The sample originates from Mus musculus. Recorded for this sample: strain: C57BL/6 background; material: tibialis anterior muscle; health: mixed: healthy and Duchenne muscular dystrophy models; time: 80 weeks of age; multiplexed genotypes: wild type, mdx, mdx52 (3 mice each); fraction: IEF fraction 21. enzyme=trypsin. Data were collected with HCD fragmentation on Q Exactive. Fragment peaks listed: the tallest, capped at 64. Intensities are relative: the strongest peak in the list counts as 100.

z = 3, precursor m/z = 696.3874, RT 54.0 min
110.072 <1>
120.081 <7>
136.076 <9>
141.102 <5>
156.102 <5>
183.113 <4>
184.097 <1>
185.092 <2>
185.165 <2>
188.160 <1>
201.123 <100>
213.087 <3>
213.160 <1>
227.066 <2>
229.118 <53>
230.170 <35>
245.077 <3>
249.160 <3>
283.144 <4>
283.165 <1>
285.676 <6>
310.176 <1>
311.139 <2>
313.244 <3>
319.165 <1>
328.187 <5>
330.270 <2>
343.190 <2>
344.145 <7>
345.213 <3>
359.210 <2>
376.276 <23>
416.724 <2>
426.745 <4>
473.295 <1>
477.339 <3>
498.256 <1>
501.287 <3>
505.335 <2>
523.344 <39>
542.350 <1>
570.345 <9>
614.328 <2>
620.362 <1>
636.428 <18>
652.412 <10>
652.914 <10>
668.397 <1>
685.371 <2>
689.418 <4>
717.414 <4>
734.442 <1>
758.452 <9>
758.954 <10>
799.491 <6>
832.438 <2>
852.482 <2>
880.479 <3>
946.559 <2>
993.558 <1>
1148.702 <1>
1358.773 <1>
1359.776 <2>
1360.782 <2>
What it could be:
- DIVEDPDK(+229.16)FYIFK(+229.16)	0.99
PTMs: a TMT 6/10/11-plex tag on K8 and a TMT 6/10/11-plex tag on K13; Precursor mass error: +0.5 ppm; Share of listed intensity explained: 84%; Backbone bonds with an ion: 9 of 12; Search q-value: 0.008; Protein match: Sarcalumenin (Srl, Q7TQ48); Protein's organism: Mus musculus; Observed mass: 2086.140 Da
Marked peaks: Imm-F at 120.081, Imm-Y at 136.076, DP-CO internal at 185.092, IV-CO internal at 185.165, a2+ at 201.123, DP internal at 213.087, IV internal at 213.160, ED-H2O internal at 227.066, b2+ at 229.118, whole tag at 230.170, ED internal at 245.077, FY-CO internal at 283.144, b3-H2O+ at 310.176, FY internal at 311.139, b3+ at 328.187, VED internal at 344.145, y1+ at 376.276, DK(+229.16) internal at 473.295, y2-H2O+ at 505.335, y2+ at 523.344, PDK(+229.16) internal at 570.345, DK(+229.16)F internal at 620.362, y3+ at 636.428, y6++ at 652.412, y6++ isotope at 652.914, K(+229.16)FY internal at 668.397, DPDK(+229.16) internal at 685.371, PDK(+229.16)F internal at 717.414, y8++ at 758.452, y8++ isotope at 758.954, y4+ at 799.491, y10++ at 880.479, y5+ at 946.559, PDK(+229.16)FYI internal at 993.558